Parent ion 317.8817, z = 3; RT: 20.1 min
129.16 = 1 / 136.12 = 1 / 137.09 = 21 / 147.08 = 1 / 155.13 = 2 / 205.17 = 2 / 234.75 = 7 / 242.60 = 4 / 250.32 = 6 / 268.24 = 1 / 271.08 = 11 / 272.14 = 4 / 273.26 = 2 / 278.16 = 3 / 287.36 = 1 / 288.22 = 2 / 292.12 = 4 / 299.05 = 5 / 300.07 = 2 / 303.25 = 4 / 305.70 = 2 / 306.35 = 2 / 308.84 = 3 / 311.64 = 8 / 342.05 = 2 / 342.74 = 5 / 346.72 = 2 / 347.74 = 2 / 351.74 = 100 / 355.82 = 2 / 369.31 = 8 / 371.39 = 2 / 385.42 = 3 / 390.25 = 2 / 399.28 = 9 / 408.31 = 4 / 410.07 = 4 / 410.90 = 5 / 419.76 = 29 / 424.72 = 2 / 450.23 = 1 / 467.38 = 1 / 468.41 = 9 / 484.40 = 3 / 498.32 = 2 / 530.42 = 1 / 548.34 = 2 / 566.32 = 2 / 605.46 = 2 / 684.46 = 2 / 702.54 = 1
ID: IK[Label:13C(6)15N(2)]PHVTIK[Label:13C(6)15N(2)]
Certainty: 0.99
Next best: -
Mods: a heavy SILAC label on K2 and a heavy SILAC label on K8
Chemical formula: C32[13C]12H78N8[15N]4O10
Monoisotopic mass: 950.6248 Da
Matched intensity: 64%
Bond coverage: 6 of 7
Protein: Putative phosphoesterase NWMN_0885 (NWMN_0885, A6QFM5)
Position in protein: 31-38
Observed mass: 950.623 Da
Residues the ladder does not order: T6-I7
Identified fragments:
mz,ion
137.09,y(1)-18
155.13,y(1)
234.75,y(4)^2
303.25,y(5)^2
351.74,y(6)^2
369.31,y(3)
399.28,b(7)^2
419.76,y(7)^2
468.41,y(4)
484.40,b(4)
605.46,y(5)
702.54,y(6)

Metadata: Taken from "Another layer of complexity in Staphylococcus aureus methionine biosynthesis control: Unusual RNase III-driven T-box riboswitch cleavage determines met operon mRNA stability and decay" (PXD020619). Species: Staphylococcus aureus subsp. aureus str. Newman. Proteolytic enzyme: trypsin. Tandem mass spectra were obtained by CID. Expect fragment mass errors of up to 0.5 m/z.